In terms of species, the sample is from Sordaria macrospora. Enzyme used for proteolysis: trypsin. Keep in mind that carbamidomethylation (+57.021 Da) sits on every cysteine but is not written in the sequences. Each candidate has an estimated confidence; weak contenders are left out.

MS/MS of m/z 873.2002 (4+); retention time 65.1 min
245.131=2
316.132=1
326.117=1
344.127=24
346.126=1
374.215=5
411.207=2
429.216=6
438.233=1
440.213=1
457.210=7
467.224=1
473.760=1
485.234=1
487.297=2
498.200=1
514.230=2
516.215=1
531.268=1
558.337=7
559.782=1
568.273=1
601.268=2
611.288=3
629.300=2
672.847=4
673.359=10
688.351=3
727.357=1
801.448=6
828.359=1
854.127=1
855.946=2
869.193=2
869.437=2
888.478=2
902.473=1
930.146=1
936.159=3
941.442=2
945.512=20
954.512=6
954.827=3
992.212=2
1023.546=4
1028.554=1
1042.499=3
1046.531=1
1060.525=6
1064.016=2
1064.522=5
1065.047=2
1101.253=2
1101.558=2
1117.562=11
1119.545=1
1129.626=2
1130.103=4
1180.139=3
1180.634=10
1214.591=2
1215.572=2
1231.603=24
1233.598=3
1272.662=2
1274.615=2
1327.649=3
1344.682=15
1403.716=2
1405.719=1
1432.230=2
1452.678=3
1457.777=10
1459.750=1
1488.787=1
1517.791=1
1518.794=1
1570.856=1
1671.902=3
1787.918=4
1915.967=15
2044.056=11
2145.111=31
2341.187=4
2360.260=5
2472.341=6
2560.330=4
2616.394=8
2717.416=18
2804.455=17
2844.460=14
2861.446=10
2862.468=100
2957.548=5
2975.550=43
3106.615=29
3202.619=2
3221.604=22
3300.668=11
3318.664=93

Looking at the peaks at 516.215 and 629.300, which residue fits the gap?
Measured gap 113.085 versus residue mass 113.084: a match to leucine or isoleucine (L/I).

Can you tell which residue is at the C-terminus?
That is arginine (R).

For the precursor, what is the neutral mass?
Computed: 3488.772 Da. Method: (m/z − 1.00728) × 4.

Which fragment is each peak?
y(20)	2145.111
int PDM	344.127
y(12)	1231.603
y(9)	945.512
y(26)	2717.416
y(27)	2804.455
y(13)	1344.682
y(18)	1915.967
y(28)-NH3	2844.460
y(19)	2044.056
y(32)-NH3	3300.668
y(11)	1117.562
y(6)	673.359
y(28)	2861.446
y(14)	1457.777
y(22)(2+) 13C	1180.634
y(25)	2616.394
y(5)	558.337
int PDML	457.210
y(28)(3+)	954.512
y(23)	2472.341
y(7)	801.448
y(10)	1060.525
y(29)-NH3	2957.548
y(3)	374.215
y(13)(2+)	672.847
b(22)(2+)	1130.103
y(22)(2+)	1180.139
y(16)	1671.902
b(14)-H2O	1327.649
b(6)-H2O	611.288
y(31)-H2O	3202.619
b(13)-H2O	1214.591
y(8)	888.478
y(29)(3+)	992.212
b(21)-NH3(2+)	1065.047
y(12)(3+)	411.207
b(6)	629.300
int PDMLGS	601.268
int ML	245.131
int PDMLG	514.230
y(4)	487.297
b(5)	516.215
b(5)-H2O	498.200
int EDT	346.126
y(15)	1570.856

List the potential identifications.
ATPDMLGSTGSITITKEDTIILNGDGSKDAIAQR
Assignment confidence: secure
Not ruled out: -

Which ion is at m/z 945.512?
That's y(9) at m/z 945.512, in other words the last 9 residues (GSKDAIAQR), charge 1+.

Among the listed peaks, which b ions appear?
b5, b6 and b22.